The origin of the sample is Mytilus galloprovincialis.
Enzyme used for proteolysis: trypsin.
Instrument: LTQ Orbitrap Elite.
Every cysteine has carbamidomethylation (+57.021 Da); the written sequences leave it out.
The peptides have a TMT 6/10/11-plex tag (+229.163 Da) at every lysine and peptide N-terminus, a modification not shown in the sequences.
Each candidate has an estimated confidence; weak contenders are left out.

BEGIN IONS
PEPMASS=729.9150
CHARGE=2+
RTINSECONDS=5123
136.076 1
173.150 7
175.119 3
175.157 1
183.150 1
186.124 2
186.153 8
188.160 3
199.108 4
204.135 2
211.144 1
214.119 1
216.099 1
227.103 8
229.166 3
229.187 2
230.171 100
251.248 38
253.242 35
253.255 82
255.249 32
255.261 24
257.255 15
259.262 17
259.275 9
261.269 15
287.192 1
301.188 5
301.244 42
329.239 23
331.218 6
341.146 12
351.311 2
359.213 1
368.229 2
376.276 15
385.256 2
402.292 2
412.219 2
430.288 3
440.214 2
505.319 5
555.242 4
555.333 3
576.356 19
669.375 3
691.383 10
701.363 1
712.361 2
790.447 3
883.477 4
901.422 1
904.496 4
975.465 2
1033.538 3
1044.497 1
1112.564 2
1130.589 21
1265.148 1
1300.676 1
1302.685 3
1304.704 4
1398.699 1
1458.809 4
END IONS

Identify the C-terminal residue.
Lysine, symbol K.

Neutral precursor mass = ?
That works out to 1457.815 Da: (m/z − 1.00728) × 2.

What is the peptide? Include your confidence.
VPENVDAEK 99%

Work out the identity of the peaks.
y1 (376.28); y2 (505.32); y3 (576.36); y4 (691.38); y5 (790.45); y6 (904.50); y7 (1033.54); y8 (1130.59); b1 (329.24); b3 (555.33); b4 (669.38); b6 (883.48); a1 (301.24); internal PEN (341.15); internal PENV (440.21); internal PENVD (555.24); tag ion (230.17)

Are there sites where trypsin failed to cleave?
None.

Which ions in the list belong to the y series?
y1, y2, y3, y4, y5, y6, y7 and y8.

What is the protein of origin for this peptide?
Small heat shock protein 24.1 (G3GAE5), residues 112 to 120; the same sequence is also encoded elsewhere (other genes: 1).

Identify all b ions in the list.
b1, b3, b4 and b6.